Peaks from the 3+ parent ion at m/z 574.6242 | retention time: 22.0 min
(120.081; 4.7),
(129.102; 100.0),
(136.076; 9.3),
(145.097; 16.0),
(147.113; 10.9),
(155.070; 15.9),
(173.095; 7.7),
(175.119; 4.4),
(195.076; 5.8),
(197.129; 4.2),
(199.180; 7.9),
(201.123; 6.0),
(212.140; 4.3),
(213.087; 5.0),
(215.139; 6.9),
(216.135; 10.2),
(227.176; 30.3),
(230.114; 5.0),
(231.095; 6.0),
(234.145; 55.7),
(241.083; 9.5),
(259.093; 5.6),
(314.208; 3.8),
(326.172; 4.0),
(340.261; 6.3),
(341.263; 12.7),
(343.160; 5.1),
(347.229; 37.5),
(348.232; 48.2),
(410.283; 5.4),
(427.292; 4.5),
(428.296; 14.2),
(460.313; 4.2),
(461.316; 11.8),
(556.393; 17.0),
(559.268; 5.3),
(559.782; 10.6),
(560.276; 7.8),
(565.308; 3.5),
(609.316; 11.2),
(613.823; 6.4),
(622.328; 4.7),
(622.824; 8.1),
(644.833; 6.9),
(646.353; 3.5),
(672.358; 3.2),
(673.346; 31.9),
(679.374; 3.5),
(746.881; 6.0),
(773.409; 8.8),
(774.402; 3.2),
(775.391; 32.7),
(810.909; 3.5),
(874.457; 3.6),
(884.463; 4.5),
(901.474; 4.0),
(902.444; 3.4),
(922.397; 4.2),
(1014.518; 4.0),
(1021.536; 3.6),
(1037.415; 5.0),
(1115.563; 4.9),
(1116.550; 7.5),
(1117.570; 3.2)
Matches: {"TAGFGAVGAGATAEETRR": "90%"}
Mods: none | Formula: C71H116N24O26 | Monoisotopic mass: 1720.8493 Da | Precursor error: +0.9 ppm | Matched intensity: 20% | Precursor neutral mass: 1720.851 Da
Annotated peaks: 120.081 (Imm-F), 145.097 (a2), 173.095 (b2), 175.119 (y1), 230.114 (b3), 559.782 (y11++), 609.316 (y12++), 644.833 (y13++), 673.346 (y14++), 746.881 (y15++), 775.391 (y16++), 810.909 (y17++)

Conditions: Protease: trypsin. The spectra come from LTQ Orbitrap Elite, and fragmentation was by HCD.